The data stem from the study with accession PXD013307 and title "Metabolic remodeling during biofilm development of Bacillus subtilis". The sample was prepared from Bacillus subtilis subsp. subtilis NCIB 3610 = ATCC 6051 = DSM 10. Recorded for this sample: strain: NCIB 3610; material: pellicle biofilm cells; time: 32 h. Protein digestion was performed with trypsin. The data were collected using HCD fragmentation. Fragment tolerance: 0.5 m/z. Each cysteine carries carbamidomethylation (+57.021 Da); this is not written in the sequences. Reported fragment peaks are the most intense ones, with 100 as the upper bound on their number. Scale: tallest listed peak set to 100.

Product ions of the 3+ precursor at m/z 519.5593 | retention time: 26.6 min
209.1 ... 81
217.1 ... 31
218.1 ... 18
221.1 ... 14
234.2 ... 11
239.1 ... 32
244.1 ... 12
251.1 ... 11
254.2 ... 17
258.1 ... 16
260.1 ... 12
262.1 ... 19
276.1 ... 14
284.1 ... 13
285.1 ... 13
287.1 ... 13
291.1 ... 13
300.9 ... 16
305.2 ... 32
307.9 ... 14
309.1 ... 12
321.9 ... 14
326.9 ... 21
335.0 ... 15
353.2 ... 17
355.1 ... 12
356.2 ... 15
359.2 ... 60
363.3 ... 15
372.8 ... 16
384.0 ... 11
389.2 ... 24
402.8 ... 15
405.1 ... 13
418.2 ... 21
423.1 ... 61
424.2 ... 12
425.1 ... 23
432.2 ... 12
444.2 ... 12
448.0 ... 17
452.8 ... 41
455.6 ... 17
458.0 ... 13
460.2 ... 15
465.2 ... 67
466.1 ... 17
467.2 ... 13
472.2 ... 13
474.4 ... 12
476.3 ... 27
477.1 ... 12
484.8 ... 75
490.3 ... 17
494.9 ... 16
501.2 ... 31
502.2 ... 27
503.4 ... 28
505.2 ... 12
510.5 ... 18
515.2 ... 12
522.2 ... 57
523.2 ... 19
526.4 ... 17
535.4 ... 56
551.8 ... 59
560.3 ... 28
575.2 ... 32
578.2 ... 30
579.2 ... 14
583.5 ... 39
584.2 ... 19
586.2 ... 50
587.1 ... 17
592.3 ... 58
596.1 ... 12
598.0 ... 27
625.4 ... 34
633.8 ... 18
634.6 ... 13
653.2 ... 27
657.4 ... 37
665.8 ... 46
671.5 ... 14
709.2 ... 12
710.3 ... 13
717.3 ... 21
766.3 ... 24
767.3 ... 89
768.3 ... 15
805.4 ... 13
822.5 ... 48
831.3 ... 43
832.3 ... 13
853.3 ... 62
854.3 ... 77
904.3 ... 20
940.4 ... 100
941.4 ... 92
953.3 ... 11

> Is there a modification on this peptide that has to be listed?
Yes - oxidation on M11.

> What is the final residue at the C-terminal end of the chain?
The residue is arginine (R).

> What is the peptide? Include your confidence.
EPFNTHNMYTM[+15.9949]R (very strong, 99%)

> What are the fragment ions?
y2 (321.9), y3 (423.1), y3+i (424.2), y7^2 (484.8), y8^2 (535.4), y4 (586.2), y4+i (587.1), y9^2 (592.3), y10^2 (665.8), y5 (717.3), y6 (831.3), y6+i (832.3)